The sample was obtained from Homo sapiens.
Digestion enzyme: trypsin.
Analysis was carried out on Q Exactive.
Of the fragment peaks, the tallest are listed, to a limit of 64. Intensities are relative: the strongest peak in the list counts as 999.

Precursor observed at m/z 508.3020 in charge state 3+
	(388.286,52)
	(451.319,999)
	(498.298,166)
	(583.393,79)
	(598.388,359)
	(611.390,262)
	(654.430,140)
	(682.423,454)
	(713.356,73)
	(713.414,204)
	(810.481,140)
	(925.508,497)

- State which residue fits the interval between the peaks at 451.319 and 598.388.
  The separation is 147.069, consistent with phenylalanine (F) at residue mass 147.068.

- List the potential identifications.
  LVREIAQDFK(tmtpro)
Confidence in the match: 0.99

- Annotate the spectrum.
  451.319: y_1
498.298: b_4
583.393: a_5
598.388: y_2
611.390: b_5
654.430: a_6
682.423: b_6
713.414: y_3
810.481: b_7
925.508: b_8

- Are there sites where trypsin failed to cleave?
  The number of missed sites is 1: after R3.